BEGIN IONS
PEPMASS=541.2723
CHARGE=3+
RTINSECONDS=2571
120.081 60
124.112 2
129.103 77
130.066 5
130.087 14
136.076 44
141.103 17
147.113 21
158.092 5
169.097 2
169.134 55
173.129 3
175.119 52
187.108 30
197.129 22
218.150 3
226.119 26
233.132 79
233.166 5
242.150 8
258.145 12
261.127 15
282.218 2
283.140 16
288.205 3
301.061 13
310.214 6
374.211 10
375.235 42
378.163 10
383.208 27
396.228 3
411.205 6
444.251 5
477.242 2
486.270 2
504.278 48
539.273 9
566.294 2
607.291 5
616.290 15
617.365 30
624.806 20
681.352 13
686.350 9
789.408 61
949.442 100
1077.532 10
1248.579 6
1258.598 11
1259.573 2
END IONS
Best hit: M(+15.99)LIGNKC(+57.02)D(+57.02)LESIR
Confidence: 90%
Modified residues: oxidation on M1, carbamidomethylation on C7 and carbamidomethylation on D8 | Formula: C66H116N20O23S2 | Monoisotopic mass: 1620.7964 Da | Precursor mass error: -0.8 ppm | Bond coverage: 10 of 12 | Order not fixed by the main ion series: M1-L2, G4-N5
Matched peaks:
  949.442 y7
  233.132 a2
  789.408 y6
  175.119 y1
  504.278 y4
  375.235 y3
  617.365 y5
  197.129 b2-CH4SO
  624.806 y10++
  616.290 y10-NH3++
  261.127 b2
  681.352 y11++
  1077.532 y8
  374.211 b3
  539.273 y8++
  310.214 b3-CH4SO
  158.092 y1-NH3
  288.205 y2
  486.270 y4-H2O

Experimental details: Sample from Arabidopsis thaliana. Proteolytic enzyme: trypsin. MS/MS acquired on Q Exactive.